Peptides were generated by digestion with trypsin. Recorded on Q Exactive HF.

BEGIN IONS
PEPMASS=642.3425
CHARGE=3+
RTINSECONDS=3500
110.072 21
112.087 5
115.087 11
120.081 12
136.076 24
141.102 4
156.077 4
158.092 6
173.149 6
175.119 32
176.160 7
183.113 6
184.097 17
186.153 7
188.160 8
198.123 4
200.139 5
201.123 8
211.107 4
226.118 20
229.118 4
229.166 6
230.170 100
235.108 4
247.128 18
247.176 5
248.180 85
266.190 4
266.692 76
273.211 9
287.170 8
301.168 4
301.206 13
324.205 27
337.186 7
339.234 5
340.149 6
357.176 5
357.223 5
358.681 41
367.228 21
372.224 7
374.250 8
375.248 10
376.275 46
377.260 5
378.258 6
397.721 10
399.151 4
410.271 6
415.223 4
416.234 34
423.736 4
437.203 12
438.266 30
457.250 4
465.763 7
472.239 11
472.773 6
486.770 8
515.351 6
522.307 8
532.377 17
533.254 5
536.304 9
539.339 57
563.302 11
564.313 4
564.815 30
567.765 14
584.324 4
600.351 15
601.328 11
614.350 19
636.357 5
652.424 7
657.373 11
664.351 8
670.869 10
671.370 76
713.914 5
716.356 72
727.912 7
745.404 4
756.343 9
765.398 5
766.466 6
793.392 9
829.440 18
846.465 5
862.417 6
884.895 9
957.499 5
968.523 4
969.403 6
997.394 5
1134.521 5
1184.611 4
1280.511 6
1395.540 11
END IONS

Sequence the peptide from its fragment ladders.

Precursor m/z 642.3425 at 3+ works out to 1924.006 Da neutral mass.

In the y series, reading runs from the C-terminus and begins at water plus a proton (19.018):
y1 376.275: +357.257 = K(+229.16)
y2 539.339: +163.064 = Y
y3 652.424: +113.085 = L/I
y4 766.466: +114.042 = N
y6 968.523: +202.057 = a gap that may be D + S (this step gives no order)
From the last y ion to the intact peptide (MH+): 956.49 = unidentified residues

b series from the N-terminal end, starting value H+ (1.007):
b1 367.228: +366.221 = H with the terminal +229.16
b2 438.266: +71.038 = A
b3 601.328: +163.062 = Y
b4 716.356: +115.028 = D
b5 829.440: +113.084 = L/I
b6 957.499: +128.059 = Q

Putting the steps together: [TMT6plex]-HAYDLQ(202.057 Da)NLYK[TMT6plex]. This is not a full sequence. Leu and Ile weigh the same, so both are written L.

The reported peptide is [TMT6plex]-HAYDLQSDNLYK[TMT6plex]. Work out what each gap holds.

Gap 202.057 -> SD (202.059)
Its calculated mass is 1924.010 Da, and the precursor gives 1924.006.

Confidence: 0.99
Peak assignments: 110.07 (Imm-H); 136.08 (Imm-Y); 230.17 (intact tag); 301.17 (b3^2+); 339.23 (a1); 357.18 (internal DLQ); 358.68 (b4^2+); 367.23 (b1); 376.28 (y1); 410.27 (a2); 415.22 (b5^2+); 438.27 (b2); 522.31 (y2-NH3); 539.34 (y2); 601.33 (b3); 652.42 (y3); 716.36 (b4); 766.47 (y4); 829.44 (b5); 957.50 (b6); 968.52 (y6)